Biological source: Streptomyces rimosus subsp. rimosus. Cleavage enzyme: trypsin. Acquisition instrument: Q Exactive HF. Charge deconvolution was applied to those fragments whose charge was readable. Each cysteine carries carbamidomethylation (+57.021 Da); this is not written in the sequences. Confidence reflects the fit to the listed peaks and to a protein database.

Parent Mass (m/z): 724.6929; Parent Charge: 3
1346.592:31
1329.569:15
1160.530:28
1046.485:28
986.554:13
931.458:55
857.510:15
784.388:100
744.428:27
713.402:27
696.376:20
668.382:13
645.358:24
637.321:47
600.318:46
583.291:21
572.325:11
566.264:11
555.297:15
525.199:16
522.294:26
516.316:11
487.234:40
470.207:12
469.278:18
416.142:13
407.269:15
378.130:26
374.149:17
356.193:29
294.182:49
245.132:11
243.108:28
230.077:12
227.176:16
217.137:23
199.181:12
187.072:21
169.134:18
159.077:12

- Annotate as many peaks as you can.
  294.182 (y2); 407.269 (y3); 522.294 (y4); 637.321 (y5); 784.388 (y6); 931.458 (y7); 1046.485 (y8); 1160.530 (y9); 1346.592 (y11); 245.132 (b2); 487.234 (b4); 600.318 (b5); 713.402 (b6); 1329.569 (y11-NH3); 470.207 (b4-NH3); 583.291 (b5-NH3); 696.376 (b6-NH3); 217.137 (a2); 572.325 (a5); 159.077 (internal-GE-CO); 187.072 (internal-GE); 199.181 (internal-LL-CO); 227.176 (internal-LL); 230.077 (internal-ND); 243.108 (internal-NQ); 356.193 (internal-NQL); 374.149 (internal-MNQ); 378.130 (internal-FDD); 416.142 (internal-GEND); 469.278 (internal-NQLL); 525.199 (internal-DFFD)

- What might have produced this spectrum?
  IMNQLLLGENDFFDDIFK
Assignment confidence: 99%
Alternative assignments: none close

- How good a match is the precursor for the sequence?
  m/z (calc) = 724.6942; error = -1.8 ppm.